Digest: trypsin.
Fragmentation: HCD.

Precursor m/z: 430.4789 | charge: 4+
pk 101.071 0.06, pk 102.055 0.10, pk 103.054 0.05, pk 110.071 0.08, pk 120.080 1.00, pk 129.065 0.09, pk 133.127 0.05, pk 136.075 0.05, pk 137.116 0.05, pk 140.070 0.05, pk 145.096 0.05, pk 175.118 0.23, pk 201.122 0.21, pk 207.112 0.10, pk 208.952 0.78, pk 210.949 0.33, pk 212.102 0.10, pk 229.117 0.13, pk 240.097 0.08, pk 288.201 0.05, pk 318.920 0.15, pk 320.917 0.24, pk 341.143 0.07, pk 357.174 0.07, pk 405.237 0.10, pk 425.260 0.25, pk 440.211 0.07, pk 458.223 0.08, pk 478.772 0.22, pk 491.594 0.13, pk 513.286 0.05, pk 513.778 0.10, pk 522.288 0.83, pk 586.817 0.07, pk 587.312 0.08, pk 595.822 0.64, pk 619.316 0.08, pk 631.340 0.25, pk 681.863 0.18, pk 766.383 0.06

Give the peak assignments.
175.118 y1, 288.201 y2, 425.260 y3, 405.237 y6^2+, 478.772 y7^2+, 522.288 y8^2+, 595.822 y9^2+, 631.340 y10^2+, 681.863 y11^2+, 229.117 b2, 357.174 b3, 458.223 b4, 513.286 y8-H2O^2+, 513.778 y8-NH3^2+, 586.817 y9-H2O^2+, 587.312 y9-NH3^2+, 440.211 b4-H2O, 201.122 a2, 101.071 imm(Q), 102.055 imm(E), 110.071 imm(H), 120.080 imm(F)

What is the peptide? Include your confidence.
1. VEQTAFSFLRDHLR: 0.99